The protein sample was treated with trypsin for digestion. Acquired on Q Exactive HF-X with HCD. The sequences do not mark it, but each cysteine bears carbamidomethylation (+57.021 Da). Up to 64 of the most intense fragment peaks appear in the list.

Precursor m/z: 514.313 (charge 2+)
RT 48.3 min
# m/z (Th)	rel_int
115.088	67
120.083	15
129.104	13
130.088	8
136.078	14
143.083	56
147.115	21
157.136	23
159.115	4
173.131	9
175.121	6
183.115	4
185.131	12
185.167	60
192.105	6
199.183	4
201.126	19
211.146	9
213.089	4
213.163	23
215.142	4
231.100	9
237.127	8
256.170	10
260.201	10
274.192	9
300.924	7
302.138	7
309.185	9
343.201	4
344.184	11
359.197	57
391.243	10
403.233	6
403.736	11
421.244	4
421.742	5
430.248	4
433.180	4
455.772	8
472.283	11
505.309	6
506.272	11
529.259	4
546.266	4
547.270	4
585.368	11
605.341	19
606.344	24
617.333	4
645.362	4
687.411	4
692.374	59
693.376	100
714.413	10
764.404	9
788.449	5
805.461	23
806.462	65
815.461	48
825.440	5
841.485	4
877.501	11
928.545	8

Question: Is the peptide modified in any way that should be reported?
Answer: The answer is no.

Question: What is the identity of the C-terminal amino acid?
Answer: Lysine (K).

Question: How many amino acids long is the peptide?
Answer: Its length is 9 residues.

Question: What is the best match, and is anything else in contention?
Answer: VLTELLPDK - 0.99

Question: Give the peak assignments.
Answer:
y1-H2O 129.104
y1-NH3 130.088
y1 147.115
a2 185.167
b2 213.163
LTE internal 344.184
y3 359.197
y8-H2O²⁺ 455.772
y4 472.283
parent-H2O²⁺ 505.309
y5 585.368
y6 714.413
y7 815.461
y8 928.545

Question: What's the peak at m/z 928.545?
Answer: mz=928.545; ion=y8; description=the last 8 residues (LTELLPDK), charge 1+

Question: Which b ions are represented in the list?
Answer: b2.